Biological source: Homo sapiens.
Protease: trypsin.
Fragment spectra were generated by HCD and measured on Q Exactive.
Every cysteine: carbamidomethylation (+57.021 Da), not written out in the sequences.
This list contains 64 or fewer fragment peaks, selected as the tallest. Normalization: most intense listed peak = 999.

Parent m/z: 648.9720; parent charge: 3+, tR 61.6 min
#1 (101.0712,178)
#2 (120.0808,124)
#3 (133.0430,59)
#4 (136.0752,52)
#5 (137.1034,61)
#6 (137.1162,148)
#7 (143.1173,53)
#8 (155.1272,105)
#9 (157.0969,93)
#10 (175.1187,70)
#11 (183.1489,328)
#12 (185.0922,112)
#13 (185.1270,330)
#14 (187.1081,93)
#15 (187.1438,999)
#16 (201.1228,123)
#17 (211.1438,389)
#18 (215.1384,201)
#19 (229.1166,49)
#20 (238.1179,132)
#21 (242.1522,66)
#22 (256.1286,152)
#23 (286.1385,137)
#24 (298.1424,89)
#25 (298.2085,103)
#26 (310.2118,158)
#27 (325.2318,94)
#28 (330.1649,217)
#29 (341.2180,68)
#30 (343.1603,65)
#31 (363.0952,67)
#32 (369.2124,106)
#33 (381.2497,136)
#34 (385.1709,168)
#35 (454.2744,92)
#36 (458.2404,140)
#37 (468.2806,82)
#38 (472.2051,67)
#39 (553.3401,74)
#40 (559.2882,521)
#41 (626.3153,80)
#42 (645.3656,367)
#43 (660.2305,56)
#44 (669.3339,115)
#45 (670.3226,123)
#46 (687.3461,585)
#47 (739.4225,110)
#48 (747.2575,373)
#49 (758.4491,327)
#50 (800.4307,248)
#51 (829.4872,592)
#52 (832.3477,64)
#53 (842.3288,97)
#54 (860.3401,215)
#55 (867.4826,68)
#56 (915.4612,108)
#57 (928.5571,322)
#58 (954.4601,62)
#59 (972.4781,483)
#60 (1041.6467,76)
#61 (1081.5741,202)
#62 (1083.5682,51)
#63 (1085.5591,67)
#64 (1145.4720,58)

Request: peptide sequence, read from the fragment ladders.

The precursor's neutral mass is 1943.894 Da, given m/z 648.9720 and charge 3+.

y ladder, read from the C-terminal end, beginning with water plus a proton (19.018):
y1 185.1270: +166.1092 = R(+10.01)
y2 298.2085: +113.0815 = L/I
y3 458.2404: +160.0319 = C(+57.02)
y4 559.2882: +101.0478 = T
y5 687.3461: +128.0579 = Q
y6 800.4307: +113.0846 = L/I
y7 915.4612: +115.0305 = D
y8 972.4781: +57.0169 = G
y9 1085.5591: +113.0810 = L/I
Spacing between the final y ion and MH+: 859.34 = a gap (residues unknown)

From a start of one proton (1.007), the b ions read from the N-terminal end:
b2 185.0922: +184.0849 = tentatively P + S, order unknown
b3 256.1286: +71.0364 = A
b4 385.1709: +129.0423 = E
b5 472.2051: +87.0342 = S
b7 747.2575: +275.0524 = tentatively C(+57.02) + D, order unknown
b8 860.3401: +113.0826 = L/I
b ion 1145.4720: +285.1319 = tentatively E + R, or V + W, order unknown

Combined: (184.0849 Da)AES(275.0524 Da)LLGDLQTCLR(+10.01). These steps give only the mass of each gap. Each L may be isoleucine.

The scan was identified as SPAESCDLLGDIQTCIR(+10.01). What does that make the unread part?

SP weighs 184.085, for the gap of 184.0849.
C(+57.02)D weighs 275.058, for the gap of 275.0524.
Total: 1943.896 Da calculated, 1943.894 Da from the precursor.

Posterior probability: 99%
Fragment ions:
imm(Q) 101.0712
imm(C(cam)) 133.0430
a2 157.0969
b2 185.0922
y1 185.1270
b3-H2O 238.1179
b3 256.1286
int LGD 286.1385
y2 298.2085
int SCD 363.0952
b4 385.1709
y3 458.2404
b5 472.2051
y4 559.2882
int PAESCD 660.2305
y5-H2O 669.3339
y5-NH3 670.3226
y5 687.3461
b7 747.2575
y6 800.4307
a8 832.3477
b8-H2O 842.3288
b8 860.3401
y7 915.4612
y8-H2O 954.4601
y8 972.4781
y9 1085.5591
b11 1145.4720